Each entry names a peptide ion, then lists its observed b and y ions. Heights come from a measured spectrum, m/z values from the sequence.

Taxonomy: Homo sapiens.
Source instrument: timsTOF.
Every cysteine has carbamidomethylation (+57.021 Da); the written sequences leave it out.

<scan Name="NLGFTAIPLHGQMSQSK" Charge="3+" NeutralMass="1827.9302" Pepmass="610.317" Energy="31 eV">
<Mz>228.134 449.235 451.711 508.253 533.272 556.779 613.322 648.840 690.858 699.364 765.356 772.898 798.404 801.409 857.951 902.415 1015.499 1112.552 1296.673</Mz>
<y>628 757 999 714 592 549 64 535 450 699 728 564 635 335 350 385 564 814 400</y>
<assignment>"b2+" "y4+" "y8++" "y9++" "b5+" "y10++" "y11++" "y12++" "b13++" "y13++" "y7+" "y14++" "b15++" "y15++" "y16++" "y8+" "y9+" "y10+" "y12+"</assignment>
</scan>

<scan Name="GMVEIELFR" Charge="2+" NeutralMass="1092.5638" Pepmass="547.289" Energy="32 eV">
<Mz>288.138 417.180 564.314 677.398 806.441 905.509</Mz>
<y>258 427 616 999 327 421</y>
<assignment>"b3+" "b4+" "y4+" "y5+" "y6+" "y7+"</assignment>
</scan>

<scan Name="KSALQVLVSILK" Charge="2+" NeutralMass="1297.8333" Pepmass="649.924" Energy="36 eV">
<Mz>260.197 460.313 528.314 559.381 627.382 672.465 740.466 771.534 839.535 899.592 926.567 1012.677 1039.651 1083.714 1170.746</Mz>
<y>729 769 460 785 436 436 325 357 182 214 999 500 444 317 373</y>
<assignment>"y2+" "y4+" "b5+" "y5+" "b6+" "y6+" "b7+" "y7+" "b8+" "y8+" "b9+" "y9+" "b10+" "y10+" "y11+"</assignment>
</scan>